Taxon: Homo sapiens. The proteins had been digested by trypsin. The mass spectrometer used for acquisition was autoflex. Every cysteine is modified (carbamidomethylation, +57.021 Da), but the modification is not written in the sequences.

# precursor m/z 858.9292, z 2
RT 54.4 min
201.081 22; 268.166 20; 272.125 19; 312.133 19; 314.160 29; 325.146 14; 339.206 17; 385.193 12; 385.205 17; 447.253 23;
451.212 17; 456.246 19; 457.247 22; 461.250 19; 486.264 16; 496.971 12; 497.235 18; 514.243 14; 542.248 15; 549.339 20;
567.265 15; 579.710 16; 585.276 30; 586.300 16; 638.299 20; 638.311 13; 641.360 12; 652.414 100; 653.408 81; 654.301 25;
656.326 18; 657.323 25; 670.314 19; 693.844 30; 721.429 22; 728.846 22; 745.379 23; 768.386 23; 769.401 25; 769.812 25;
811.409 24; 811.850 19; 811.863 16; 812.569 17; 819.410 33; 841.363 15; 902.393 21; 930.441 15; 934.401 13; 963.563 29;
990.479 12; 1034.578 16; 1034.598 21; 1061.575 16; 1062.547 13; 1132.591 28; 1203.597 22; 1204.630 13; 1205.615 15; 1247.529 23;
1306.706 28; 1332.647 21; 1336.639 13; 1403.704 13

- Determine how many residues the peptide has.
  Peptide length = 16 residues.

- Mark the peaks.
  AEA internal 272.125; b4 385.205; b5 514.243; b7-H2O 638.311; y6 652.414; b7 656.326; y13-NH3++ 693.844; y7-H3PO4 721.429; b8 769.401; y7 819.410; y8-H2O 930.441; y9-H3PO4 963.563; y10-H3PO4 1034.598; y10 1132.591; y11 1203.597; y12 1332.647; y13 1403.704

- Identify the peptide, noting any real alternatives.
  EALAEAALES(ph)PRPALV (99%)

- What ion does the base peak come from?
  For m/z 652.414, the assignment is y6: the last 6 residues (PRPALV), charge 1+.

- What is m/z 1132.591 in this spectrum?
  The peak at m/z 1132.591 is assigned to y10, which represents the last 10 residues (ALESPRPALV), charge 1+.